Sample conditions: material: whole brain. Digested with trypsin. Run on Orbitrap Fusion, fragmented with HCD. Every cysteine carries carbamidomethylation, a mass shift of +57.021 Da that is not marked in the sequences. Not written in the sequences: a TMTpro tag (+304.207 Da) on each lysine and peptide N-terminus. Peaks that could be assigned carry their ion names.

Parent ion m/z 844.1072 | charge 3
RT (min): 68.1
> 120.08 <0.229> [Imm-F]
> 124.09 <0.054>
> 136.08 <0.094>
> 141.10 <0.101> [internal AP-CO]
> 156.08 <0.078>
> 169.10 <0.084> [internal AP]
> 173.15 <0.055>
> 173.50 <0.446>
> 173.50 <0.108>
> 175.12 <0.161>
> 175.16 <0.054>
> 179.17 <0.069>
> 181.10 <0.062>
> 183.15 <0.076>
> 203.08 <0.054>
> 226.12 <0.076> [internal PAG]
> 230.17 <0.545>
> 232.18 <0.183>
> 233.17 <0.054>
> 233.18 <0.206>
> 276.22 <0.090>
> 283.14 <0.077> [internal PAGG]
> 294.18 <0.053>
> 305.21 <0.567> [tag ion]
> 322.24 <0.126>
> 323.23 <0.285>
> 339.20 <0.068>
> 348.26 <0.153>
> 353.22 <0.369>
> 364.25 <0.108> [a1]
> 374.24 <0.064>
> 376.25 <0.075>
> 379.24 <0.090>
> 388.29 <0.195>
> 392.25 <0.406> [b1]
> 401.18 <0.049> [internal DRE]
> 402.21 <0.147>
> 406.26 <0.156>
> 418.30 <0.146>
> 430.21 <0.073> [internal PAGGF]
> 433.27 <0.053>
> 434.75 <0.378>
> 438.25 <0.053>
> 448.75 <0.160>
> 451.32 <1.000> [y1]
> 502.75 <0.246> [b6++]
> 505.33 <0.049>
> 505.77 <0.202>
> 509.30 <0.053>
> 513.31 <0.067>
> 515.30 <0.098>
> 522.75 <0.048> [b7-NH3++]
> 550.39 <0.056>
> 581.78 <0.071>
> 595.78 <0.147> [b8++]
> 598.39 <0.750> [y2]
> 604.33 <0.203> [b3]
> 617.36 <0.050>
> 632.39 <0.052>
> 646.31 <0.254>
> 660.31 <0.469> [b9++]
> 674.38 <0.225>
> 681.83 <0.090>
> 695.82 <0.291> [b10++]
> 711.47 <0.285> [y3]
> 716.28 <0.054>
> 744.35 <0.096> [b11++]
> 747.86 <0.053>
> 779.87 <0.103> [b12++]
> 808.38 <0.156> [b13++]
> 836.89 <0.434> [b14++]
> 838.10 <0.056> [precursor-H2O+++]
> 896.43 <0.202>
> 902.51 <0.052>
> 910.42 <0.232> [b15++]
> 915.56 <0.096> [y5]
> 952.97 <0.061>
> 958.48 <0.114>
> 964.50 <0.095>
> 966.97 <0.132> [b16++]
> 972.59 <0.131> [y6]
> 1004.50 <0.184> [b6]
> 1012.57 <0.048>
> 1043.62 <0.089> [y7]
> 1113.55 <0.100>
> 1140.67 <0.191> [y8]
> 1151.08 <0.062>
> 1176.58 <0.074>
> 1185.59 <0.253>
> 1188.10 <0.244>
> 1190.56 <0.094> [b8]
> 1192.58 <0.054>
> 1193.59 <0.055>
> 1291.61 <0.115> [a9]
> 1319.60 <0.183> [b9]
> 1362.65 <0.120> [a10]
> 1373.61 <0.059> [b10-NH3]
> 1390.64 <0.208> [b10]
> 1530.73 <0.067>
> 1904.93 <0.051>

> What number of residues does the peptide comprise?
Number of residues: 18.

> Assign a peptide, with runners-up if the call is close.
SPDREDGEEAPAGGFLFK - 99%

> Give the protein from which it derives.
Synemin (Synm, G3V9G5), residues 1047 to 1064 (not unique: other genes encoding it, 1).